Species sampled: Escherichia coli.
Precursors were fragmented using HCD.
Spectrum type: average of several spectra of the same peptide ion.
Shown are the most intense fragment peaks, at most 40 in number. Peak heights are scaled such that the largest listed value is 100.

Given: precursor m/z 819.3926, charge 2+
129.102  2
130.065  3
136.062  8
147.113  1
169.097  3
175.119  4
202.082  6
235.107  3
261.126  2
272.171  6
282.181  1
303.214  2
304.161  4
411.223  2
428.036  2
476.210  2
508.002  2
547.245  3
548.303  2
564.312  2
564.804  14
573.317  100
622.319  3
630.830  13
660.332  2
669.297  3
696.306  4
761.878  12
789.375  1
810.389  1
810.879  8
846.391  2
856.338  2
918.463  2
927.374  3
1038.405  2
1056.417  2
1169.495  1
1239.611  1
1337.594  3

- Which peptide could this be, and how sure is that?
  {"DFDDPLNQQHRPR": "99%"}

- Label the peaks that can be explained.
  175.119 is y1, 235.107 is a2, 272.171 is y2, 411.223 is y6++, 548.303 is y4-NH3, 564.804 is y9-NH3++, 573.317 is y9++, 622.319 is y10-NH3++, 630.830 is y10++, 761.878 is y12++, 810.389 is parent-H2O++, 810.879 is parent-NH3++, 918.463 is y7-NH3, 927.374 is b8-H2O, 1056.417 is b9-NH3

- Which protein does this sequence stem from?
  DNA-cytosine methyltransferase (dcm, P0AED9), residues 388 to 400.

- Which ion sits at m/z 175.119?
  You are looking at y1 at m/z 175.119, which corresponds to the last residue (R), charge 1+.

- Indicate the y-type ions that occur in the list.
  y1, y2, y6, y9, y10 and y12.